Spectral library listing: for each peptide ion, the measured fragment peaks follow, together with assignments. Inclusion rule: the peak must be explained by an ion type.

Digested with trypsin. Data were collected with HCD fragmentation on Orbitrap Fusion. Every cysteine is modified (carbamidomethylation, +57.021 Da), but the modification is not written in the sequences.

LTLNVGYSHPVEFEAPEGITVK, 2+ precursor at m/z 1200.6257
197.13 98 [b2-H2O]
215.14 192 [b2]
227.10 112 [int PE]
228.13 106 [int LN]
246.18 268 [y2]
284.12 330 [int PEG]
310.21 151 [b3-H2O]
329.18 92 [int TLN]
347.23 582 [y3]
397.21 159 [int PEGI]
428.25 110 [int TLNV]
442.27 224 [b4]
498.25 95 [int PEGIT]
517.33 325 [y5]
541.33 141 [b5]
673.32 105 [int PVEFEA]
743.43 710 [y7]
814.46 296 [y8]
930.46 106 [y17^2]
943.51 99 [y9]
957.51 201 [a9]
967.50 271 [b9-H2O]
985.51 386 [b9]
1090.57 171 [y10]
1219.62 138 [y11]
1310.67 152 [b12]
1415.74 999 [y13]
1552.79 206 [y14]
1586.78 228 [b14]
1639.82 218 [y15]
1657.82 383 [b15]
1859.91 225 [y17]
Posterior probability: 99%

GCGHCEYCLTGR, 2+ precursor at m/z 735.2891
136.08 999 [immonium Y]
175.12 808 [y1]
232.14 222 [y2]
384.14 441 [a4]
412.14 353 [b4]
606.30 259 [y5]
769.36 457 [y6]
898.40 467 [y7]
1058.44 856 [y8]
1252.51 277 [y10]
Posterior probability: 99%